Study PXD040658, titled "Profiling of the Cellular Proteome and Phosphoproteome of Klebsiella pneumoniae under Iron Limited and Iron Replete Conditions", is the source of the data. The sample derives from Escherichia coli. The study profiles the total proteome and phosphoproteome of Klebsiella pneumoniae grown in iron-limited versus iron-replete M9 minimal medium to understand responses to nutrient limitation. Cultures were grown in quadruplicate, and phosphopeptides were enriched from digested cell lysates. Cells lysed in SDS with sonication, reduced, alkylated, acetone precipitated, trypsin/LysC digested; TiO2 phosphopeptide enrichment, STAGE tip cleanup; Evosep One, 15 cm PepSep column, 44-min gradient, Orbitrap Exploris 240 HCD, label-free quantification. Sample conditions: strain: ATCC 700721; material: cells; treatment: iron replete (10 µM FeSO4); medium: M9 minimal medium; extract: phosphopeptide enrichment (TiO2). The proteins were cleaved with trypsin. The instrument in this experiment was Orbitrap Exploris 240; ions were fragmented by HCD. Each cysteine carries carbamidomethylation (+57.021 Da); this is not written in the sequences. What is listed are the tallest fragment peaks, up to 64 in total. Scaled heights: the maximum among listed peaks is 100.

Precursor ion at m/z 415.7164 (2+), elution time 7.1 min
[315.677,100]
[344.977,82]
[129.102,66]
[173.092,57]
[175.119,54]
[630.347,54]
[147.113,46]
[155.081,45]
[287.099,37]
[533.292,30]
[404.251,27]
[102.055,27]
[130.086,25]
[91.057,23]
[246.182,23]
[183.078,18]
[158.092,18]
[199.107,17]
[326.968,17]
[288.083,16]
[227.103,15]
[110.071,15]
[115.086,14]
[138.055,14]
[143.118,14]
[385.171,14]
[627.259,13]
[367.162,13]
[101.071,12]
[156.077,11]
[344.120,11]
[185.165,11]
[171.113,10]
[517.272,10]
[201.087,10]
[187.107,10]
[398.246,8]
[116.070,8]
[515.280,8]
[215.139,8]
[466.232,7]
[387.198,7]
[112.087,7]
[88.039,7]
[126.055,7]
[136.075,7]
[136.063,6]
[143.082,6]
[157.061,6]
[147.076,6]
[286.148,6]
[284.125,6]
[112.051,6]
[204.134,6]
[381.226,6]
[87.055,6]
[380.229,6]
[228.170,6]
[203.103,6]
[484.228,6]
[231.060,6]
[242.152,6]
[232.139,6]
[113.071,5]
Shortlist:
1. EAPEGTVK (confidence 98%)
Formula: C35H59N9O14; Calculated monoisotopic mass: 829.4181 Da; Precursor mass error: +0.1 ppm; Bonds covered: 5 of 7; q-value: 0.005; Protein's organism: Escherichia coli; Measured neutral mass: 829.418 Da; Order not shown by the fragments: E1-A2, G5-T6
Fragment assignments: 147.113 [y1 +K]; 246.182 [y2 +V]; 404.251 [y4 +GT]; 533.292 [y5 +E]; 630.347 [y6 +P]; 315.677 [y6++]; 201.087 [b2 +EA]; 129.102 [y1-H2O]; 130.086 [y1-NH3]; 228.170 [y2-H2O]; 515.280 [y5-H2O]; 183.078 [b2-H2O]; 102.055 [a1]; 173.092 [a2]; 284.125 [PEG internal]; 385.171 [PEGT internal]